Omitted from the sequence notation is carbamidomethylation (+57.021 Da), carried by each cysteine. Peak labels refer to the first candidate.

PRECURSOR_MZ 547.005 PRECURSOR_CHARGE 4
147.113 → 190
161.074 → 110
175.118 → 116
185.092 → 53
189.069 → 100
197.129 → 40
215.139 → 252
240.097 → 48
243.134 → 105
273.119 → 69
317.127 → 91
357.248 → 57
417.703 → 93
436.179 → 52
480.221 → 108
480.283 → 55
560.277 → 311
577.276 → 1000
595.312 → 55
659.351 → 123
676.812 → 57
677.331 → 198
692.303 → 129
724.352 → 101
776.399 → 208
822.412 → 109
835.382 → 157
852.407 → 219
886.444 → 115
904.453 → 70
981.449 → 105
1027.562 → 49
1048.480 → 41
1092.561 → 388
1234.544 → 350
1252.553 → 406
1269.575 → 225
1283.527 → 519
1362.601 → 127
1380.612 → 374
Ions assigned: 175.118 is y1; 480.221 is y4; 577.276 is y5; 692.303 is y6; 1048.480 is y9; 1252.553 is b11; 1380.612 is b12; 240.097 is b2-H2O; 1234.544 is b11-H2O; 1362.601 is b12-H2O
Suggested sequence: EQLERHDTGADQIDPSSMR
Estimated probability: 90%
Other candidates: none
Theoretical neutral mass: 2183.9866 Da | Bond coverage: 7 of 18 | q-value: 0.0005 | Protein match: WD repeat-containing protein 46 (wdr-46, Q19873) | Location: 77-95 | Species: Caenorhabditis elegans

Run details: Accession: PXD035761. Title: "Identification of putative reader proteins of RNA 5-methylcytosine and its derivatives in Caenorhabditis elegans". Source species: Caenorhabditis elegans. Recorded for this sample: material: whole worm lysate, RNA bait pulldown; time: gravid adult; medium: NGM plates with E. coli HB101. Enzyme used for proteolysis: trypsin. Acquisition was done on Q Exactive. Processing: isotope clusters collapsed and converted to charge 1; other peaks left as measured.